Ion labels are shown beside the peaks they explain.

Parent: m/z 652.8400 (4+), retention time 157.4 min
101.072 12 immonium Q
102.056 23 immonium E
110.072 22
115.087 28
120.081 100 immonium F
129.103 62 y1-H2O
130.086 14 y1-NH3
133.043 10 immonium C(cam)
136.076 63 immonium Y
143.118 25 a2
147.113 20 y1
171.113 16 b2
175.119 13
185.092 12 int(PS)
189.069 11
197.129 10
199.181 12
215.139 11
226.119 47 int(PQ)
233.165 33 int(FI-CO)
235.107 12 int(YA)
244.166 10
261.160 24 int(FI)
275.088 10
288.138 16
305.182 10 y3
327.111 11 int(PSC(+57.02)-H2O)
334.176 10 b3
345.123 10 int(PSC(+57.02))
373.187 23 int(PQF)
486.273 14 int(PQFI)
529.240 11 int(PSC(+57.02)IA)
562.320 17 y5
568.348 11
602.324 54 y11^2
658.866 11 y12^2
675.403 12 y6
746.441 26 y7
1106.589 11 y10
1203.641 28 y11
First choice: LGYAGN(+0.98)TEPQFIIPSC(+57.02)IAIKESAK (tentative) / LGYAGNTEPQ(+0.98)FIIPSC(+57.02)IAIKESAK (speculative) / LGYAGNTEPQFIIPSC(+57.02)IAIKESAK picked at isotope +1 (speculative)
Source protein: Actin-related protein 3 (ACTR3, P61158); Neutral mass: 2607.331 Da

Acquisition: organism=Homo sapiens. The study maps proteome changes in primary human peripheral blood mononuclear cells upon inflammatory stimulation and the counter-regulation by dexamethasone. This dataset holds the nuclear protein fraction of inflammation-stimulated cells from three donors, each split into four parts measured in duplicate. Experimental condition: material: peripheral blood mononuclear cells; treatment: inflammatory stimulation; extract: nuclear proteins; method: Q Exactive LC-MS/MS. enzyme=trypsin. Fragmentation technique: HCD.